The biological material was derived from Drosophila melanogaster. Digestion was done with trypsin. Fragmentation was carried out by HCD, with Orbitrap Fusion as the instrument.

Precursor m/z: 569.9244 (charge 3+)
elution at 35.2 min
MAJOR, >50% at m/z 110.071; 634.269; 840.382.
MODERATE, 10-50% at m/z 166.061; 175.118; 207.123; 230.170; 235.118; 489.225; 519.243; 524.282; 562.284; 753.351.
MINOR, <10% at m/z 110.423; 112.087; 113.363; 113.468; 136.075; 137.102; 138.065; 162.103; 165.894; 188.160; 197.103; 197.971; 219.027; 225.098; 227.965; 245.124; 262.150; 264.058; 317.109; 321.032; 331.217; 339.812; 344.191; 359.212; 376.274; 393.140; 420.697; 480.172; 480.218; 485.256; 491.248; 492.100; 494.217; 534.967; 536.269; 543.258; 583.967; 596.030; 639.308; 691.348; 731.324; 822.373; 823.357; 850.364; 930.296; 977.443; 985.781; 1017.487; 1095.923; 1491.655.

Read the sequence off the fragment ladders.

In neutral form, the 3+ precursor at m/z 569.9244 has a mass of 1706.751 Da.

Start at 19.018 (water plus a proton) and follow the y series from the C-terminus:
y1 175.118: +156.100 = R
y2 262.150: +87.032 = S
y4 524.282: +262.132 = possibly V + Y
y5 639.308: +115.026 = D
y6 753.351: +114.043 = N
y7 840.382: +87.031 = S
y8 977.443: +137.061 = H
MH+ - last y ion: 730.32 = an unassigned stretch

b-ion series, N-terminus onward, starting at 1.007 (a proton):
b1 359.212: +358.205 = E with the terminal +229.16
b2 519.243: +160.031 = C(+57.02)
b3 634.269: +115.026 = D
b4 731.324: +97.055 = P

Partial sequence: (+229.16)-EC(+57.02)DPHSND(262.132 Da)SR.

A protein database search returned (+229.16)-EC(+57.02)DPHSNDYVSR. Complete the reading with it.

YV weighs 262.132, for the gap of 262.132.
Its calculated mass is 1706.752 Da, and the precursor gives 1706.751.

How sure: firm, 99%
Peak assignments:
mz,ion
175.118,y1
262.150,y2
524.282,y4
639.308,y5
753.351,y6
840.382,y7
420.697,y7^2+
977.443,y8
489.225,y8^2+
359.212,b1
519.243,b2
634.269,b3
731.324,b4
245.124,y2-NH3
344.191,y3-NH3
822.373,y7-H2O
823.357,y7-NH3
480.218,y8-H2O^2+
850.364,b5-H2O
331.217,a1
491.248,a2
197.103,int(HS-CO)
207.123,int(PH-CO)
225.098,int(HS)
235.118,int(PH)
317.109,int(SND)
393.140,int(NDY)
480.172,int(SNDY)
110.071,H immonium
112.087,R-NH3 immonium
136.075,Y immonium
230.170,whole tag